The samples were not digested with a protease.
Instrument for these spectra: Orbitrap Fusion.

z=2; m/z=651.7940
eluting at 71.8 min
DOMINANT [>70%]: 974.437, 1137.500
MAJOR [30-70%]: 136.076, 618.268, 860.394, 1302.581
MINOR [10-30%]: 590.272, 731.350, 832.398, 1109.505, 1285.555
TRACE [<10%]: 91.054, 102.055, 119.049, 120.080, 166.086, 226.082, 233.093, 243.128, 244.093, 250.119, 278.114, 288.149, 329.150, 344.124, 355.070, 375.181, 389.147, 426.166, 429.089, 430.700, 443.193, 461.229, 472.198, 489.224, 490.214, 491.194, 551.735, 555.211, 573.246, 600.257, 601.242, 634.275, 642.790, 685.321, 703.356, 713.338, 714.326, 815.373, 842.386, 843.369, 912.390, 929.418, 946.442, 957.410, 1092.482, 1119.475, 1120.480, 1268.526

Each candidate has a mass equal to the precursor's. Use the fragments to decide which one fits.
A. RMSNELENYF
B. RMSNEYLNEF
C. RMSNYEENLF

Choice A (RMSNELENYF).

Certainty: 99%
Marked peaks: Imm-E 102.055 | Imm-F 120.080 | Imm-Y 136.076 | y1 166.086 | NE-H2O internal 226.082 | NE internal 244.093 | NY-CO internal 250.119 | NY internal 278.114 | b2 288.149 | y2 329.150 | b3 375.181 | y3-NH3 426.166 | b7²⁺ 430.700 | y3 443.193 | a4 461.229 | b4-NH3 472.198 | b4 489.224 | y4-NH3 555.211 | a5 590.272 | b5-H2O 600.257 | b5-NH3 601.242 | b5 618.268 | precursor-H2O²⁺ 642.790 | y5 685.321 | a6 703.356 | b6-H2O 713.338 | b6-NH3 714.326 | b6 731.350 | a7 832.398 | b7-H2O 842.386 | b7-NH3 843.369 | b7 860.394 | a8 946.442 | b8-NH3 957.410 | b8 974.437 | a9 1109.505 | b9-NH3 1120.480 | b9 1137.500 | precursor 1302.581